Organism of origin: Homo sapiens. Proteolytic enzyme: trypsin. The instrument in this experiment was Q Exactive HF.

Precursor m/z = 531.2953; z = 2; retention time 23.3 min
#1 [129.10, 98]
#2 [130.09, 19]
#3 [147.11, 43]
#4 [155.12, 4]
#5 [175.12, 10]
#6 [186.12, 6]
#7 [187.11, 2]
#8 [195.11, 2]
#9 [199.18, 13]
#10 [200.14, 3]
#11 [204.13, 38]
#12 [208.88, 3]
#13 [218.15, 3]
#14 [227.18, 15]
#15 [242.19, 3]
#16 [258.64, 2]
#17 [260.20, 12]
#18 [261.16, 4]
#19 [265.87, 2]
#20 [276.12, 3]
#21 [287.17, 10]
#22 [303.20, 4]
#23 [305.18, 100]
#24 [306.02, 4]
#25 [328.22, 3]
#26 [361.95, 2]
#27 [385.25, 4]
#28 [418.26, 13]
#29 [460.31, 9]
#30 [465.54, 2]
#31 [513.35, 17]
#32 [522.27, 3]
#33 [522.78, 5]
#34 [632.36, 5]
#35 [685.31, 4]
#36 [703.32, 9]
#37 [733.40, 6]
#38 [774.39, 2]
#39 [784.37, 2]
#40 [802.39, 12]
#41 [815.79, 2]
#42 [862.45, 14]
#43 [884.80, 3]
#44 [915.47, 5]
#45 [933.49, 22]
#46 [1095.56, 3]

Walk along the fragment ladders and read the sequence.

The neutral mass is 1060.576 Da for the 2+ precursor at m/z 531.2953.

Here is the y series, read from the C-terminus and starting from water plus a proton (19.018):
y1 147.11: +128.09 = K
y2 260.20: +113.09 = L/I
y4 460.31: +200.11 = a gap that may be L/I + S, or T + V (this step gives no order)
y6 632.36: +172.05 = a gap that may be D + G (this step gives no order)
y7 733.40: +101.04 = T
y8 862.45: +129.05 = E
y9 933.49: +71.04 = A
Mass difference, last y ion to MH+: 128.09 = K

b series, reading in from the N-terminus, initial value a proton (1.007):
b2 200.14: +199.13 = a gap that may be A + K (this step gives no order)
b 703.32: +503.18 = a gap, left open
b 802.39: +99.07 = V
b 915.47: +113.08 = L/I
From: last b ion; to: whole peptide (MH+ - H2O); difference: 128.10 = K

Given the precursor mass, the b ion at 703.32 and the y ion at 460.31 break bonds that are 101.04 apart: T

These singly charged ions give only part of the sequence: KAET[172.05]TVLK. I and L are not distinguished.

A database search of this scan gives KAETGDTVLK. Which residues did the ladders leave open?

The gap of 172.05 is GD, calculated 172.048.
The peptide's calculated mass is 1060.576 Da.

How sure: 99%
Ions assigned:
ion	m/z
y(1)-18	129.10
y(1)	147.11
y(9)	933.49
y(1)-17	130.09
y(8)	862.45
b(8)	802.39
y(2)	260.20
y(4)	460.31
b(7)	703.32
y(7)	733.40
y(6)	632.36
b(9)	915.47
parent-17^2	522.78
b(7)-18	685.31
b(2)	200.14
y(2)-18	242.19
a(8)	774.39